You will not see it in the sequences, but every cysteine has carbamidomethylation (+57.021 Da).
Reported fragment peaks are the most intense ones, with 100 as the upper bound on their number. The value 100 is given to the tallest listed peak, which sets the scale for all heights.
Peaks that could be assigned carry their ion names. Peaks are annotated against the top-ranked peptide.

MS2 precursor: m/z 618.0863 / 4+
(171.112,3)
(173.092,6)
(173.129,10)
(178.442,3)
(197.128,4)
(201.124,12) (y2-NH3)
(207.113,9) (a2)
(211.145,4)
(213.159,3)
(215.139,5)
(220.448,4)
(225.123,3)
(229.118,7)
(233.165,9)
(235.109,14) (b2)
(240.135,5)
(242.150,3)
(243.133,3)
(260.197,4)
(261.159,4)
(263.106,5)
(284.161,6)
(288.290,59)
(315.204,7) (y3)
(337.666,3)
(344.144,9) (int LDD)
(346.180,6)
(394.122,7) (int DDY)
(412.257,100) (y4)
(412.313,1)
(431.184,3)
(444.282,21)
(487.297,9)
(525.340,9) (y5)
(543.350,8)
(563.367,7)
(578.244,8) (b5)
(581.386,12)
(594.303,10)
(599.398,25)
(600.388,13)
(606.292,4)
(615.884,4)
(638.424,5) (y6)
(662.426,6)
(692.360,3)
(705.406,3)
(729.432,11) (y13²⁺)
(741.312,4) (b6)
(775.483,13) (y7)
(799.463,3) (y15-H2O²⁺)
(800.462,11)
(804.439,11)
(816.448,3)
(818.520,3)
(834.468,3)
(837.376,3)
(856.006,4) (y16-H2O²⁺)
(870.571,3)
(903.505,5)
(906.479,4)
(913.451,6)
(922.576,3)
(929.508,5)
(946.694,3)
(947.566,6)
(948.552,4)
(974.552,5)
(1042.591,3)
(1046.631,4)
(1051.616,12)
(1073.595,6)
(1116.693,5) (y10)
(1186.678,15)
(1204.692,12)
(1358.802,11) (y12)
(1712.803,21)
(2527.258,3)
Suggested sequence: FSLDDYLGTVELDLLHLIPPAK
Confidence: 0.99
Modifications: none
Calculated mass: 2468.3203 Da
Intensity explained: 34%
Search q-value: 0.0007
Organism: Danio rerio
Observed mass: 2468.316 Da
Residues the ladder does not order: F1-S2, L3-D5, L7-T9, E11-L12, D13-L15, P20-K22

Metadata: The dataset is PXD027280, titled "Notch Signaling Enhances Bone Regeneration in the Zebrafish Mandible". Sample source (organism): Danio rerio. Conditions of this sample: material: regenerating mandible tissue. Digestion of the proteins employed trypsin. The experiment used Q Exactive HF as its mass spectrometer. Peaks come from MaxQuant's processed lists, in which most multiply charged fragments are given as 1+.